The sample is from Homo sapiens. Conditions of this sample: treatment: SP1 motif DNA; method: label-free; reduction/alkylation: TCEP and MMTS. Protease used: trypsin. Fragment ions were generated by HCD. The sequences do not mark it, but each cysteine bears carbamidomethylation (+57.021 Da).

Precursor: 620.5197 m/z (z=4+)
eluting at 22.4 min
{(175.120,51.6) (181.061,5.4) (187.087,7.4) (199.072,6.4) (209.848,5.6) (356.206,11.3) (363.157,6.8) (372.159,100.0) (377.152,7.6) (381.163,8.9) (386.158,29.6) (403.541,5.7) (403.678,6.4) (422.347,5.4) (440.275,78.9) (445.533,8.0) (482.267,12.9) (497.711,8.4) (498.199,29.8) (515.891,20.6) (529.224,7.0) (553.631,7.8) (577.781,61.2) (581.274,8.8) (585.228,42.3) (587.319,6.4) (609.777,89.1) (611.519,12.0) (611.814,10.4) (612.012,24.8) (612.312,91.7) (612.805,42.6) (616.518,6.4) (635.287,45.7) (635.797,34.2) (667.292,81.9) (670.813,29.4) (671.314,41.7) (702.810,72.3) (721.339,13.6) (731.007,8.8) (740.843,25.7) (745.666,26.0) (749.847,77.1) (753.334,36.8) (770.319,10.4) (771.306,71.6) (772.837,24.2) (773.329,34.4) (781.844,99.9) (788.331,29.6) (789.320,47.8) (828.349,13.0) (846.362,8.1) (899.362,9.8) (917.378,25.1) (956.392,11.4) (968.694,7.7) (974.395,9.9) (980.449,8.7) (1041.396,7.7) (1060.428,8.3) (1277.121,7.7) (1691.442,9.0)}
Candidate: EDDRSWQGTADGGMM[Oxidation]DRDHKR
P(correct): 50%
Could also be: EDDRSWQGTADGGM[Oxidation]MDRDHKR, 45%
Too few site-determining ions to place the modification firmly.
Source protein: Scaffold attachment factor B1 (SAFB, Q15424) | Protein positions: 828-848 | Organism: Homo sapiens | Precursor neutral mass: 2478.050 Da
Peak identities (top candidate): y1 +R = 175.120; y3 +HK = 440.275; y5(2+) +RD = 356.206; y9(2+) = 581.274; y10(2+) +G = 609.777; y11(2+) +D = 667.292; y12(2+) +A = 702.810; y13(2+) +T = 753.334; y14(2+) +G = 781.844; y19(3+) = 745.666; b6 = 789.320; b7 +Q = 917.378; b8 +G = 974.395; y10-64(2+) = 577.781; y12-64(2+) = 670.813; y13-64(2+) = 721.339; y14-64(2+) = 749.847; y14-18(2+) = 772.837; y14-17(2+) = 773.329; b4-18 = 498.199; b5-18 = 585.228; b6-18 = 771.306; b6-18(2+) = 386.158; b7-18 = 899.362; b8-18 = 956.392; b9-18(2+) = 529.224; y12-64(2+) M+1 = 671.314